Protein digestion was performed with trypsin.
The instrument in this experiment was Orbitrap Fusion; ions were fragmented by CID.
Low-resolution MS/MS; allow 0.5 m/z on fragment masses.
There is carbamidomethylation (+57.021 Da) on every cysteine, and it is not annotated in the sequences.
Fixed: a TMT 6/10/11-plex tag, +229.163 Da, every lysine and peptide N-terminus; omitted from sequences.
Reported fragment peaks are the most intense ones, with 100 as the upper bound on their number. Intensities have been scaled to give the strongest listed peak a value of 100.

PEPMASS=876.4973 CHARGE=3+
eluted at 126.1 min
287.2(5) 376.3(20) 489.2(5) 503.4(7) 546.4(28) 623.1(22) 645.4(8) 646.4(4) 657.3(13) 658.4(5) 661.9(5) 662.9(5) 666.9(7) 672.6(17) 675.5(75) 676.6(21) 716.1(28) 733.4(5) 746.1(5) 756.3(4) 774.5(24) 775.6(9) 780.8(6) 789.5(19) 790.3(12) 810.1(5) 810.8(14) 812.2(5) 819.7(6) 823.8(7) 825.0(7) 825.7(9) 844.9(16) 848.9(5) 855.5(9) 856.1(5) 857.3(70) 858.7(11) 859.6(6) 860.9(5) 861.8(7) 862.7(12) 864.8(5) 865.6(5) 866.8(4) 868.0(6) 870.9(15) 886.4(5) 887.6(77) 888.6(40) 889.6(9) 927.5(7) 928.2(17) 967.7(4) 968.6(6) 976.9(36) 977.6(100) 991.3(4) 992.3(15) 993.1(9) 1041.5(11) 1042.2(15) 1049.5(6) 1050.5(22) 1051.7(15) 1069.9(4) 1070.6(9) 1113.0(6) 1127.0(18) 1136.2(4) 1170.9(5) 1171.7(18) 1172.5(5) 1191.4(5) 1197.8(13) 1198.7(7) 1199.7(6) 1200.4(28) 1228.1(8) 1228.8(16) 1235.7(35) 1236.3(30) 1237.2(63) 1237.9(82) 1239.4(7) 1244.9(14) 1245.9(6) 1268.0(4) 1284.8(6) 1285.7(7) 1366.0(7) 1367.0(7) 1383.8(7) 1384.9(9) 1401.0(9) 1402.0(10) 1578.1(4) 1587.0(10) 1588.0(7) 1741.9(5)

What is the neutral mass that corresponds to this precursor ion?
Taking the proton mass 1.00728 off the m/z and then multiplying by 3 gives 2626.470 Da.

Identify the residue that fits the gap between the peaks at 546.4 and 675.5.
Gap of 129.1 observed, consistent with residue mass 129.0 for glutamate (E).

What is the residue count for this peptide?
Number of residues: 17.

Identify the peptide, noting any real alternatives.
* GPFNELYFSVKPDEGIK (confidence 99%)

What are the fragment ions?
376.3 -> y1 | 546.4 -> y3 | 675.5 -> y4 | 1244.9 -> y7 | 623.1 -> y7++ | 672.6 -> y8++ | 716.1 -> y9++ | 789.5 -> y10++ | 992.3 -> y13++ | 287.2 -> b1 | 645.4 -> b4 | 774.5 -> b5 | 1050.5 -> b7 | 1284.8 -> b9 | 1383.8 -> b10 | 976.9 -> b13++ | 1041.5 -> b14++ | 1127.0 -> b16++ | 503.4 -> a3 | 887.6 -> y6 or b6 | 646.4 -> b4 isotope | 676.6 -> y4 isotope | 775.6 -> b5 isotope | 1051.7 -> b7 isotope | 1245.9 -> y7 isotope